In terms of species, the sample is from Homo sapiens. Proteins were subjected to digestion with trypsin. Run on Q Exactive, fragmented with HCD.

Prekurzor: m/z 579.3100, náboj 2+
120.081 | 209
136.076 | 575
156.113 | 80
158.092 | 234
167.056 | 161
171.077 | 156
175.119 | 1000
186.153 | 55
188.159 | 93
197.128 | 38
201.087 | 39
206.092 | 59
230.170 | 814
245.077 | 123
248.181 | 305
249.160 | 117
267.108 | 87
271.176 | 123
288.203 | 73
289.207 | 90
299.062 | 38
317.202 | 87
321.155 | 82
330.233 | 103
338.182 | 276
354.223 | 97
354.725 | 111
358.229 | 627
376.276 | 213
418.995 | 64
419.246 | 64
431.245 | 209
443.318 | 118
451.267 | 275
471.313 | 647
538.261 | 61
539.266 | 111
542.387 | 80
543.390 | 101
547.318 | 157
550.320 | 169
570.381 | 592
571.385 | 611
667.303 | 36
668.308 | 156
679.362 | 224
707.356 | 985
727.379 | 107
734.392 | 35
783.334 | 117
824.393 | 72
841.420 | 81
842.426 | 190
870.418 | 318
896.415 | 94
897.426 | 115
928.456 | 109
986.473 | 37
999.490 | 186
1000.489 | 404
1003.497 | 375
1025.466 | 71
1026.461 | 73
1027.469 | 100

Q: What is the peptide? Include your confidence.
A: (tmt)-SNFEYLR
Estimated confidence: 0.98
Other candidates: none

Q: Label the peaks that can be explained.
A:
120.08 → imm. F
136.08 → imm. Y
158.09 → y1-NH3
175.12 → y1
230.17 → cleaved tag
271.18 → y2-NH3
288.20 → y2
289.21 → a1
317.20 → b1
431.25 → b2
451.27 → y3
550.32 → a3
679.36 → a4
707.36 → b4
727.38 → y5
824.39 → y6-NH3
841.42 → y6
842.43 → a5
870.42 → b5

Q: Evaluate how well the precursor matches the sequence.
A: The deviation from the calculated m/z of 579.3113 is -2.2 ppm.